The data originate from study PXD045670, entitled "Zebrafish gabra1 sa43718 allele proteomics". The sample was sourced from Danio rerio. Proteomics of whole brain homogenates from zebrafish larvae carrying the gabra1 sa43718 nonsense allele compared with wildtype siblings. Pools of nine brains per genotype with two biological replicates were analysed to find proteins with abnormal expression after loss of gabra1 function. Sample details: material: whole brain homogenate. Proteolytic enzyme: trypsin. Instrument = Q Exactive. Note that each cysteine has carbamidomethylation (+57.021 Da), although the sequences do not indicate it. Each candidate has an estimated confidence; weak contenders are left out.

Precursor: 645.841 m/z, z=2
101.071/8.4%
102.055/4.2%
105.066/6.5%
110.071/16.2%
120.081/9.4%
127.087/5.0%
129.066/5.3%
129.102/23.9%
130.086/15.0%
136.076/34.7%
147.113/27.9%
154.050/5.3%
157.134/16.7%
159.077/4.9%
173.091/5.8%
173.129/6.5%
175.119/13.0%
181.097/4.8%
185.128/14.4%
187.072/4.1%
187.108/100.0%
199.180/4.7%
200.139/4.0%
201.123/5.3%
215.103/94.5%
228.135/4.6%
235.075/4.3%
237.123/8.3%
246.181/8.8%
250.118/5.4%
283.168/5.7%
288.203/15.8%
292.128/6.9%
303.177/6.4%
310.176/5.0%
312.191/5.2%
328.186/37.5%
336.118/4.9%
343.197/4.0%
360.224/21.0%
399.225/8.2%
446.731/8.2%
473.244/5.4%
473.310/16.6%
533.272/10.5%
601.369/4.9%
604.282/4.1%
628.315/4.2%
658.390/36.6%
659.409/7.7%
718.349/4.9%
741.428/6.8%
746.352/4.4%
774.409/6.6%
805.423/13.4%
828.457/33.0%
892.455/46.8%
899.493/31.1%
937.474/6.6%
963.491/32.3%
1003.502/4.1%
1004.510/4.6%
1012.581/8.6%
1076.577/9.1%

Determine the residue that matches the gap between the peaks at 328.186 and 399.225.
The difference is 71.039, which corresponds to alanine (A), residue mass 71.037.

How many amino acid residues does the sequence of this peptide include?
Residues: 12.

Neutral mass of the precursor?
Using (m/z − 1.00728) × 2, the mass is 1289.667 Da.

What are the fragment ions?
147.113 is y1, 246.181 is y2, 360.224 is y3, 473.310 is y4, 601.369 is y5, 658.390 is y6, 805.423 is y7, 892.455 is y8, 446.731 is y8++, 963.491 is y9, 1076.577 is y10, 215.103 is b2, 328.186 is b3, 399.225 is b4, 129.102 is y1-H2O, 130.086 is y1-NH3, 343.197 is y3-NH3, 741.428 is y7-CH4SO, 828.457 is y8-CH4SO, 899.493 is y9-CH4SO, 473.244 is y9-H2O++, 1012.581 is y10-CH4SO, 310.176 is b3-H2O, 187.108 is a2, 157.134 is internal LA-CO, 159.077 is internal AS, 185.128 is internal LA, 200.139 is internal LN-CO, 228.135 is internal LN, 235.075 is internal SM(ox), 101.071 is immonium Q

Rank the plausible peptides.
DVLASM(ox)GQLNVK
Confidence in the match: 99%

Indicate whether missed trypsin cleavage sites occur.
None were missed.

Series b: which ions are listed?
b2, b3 and b4.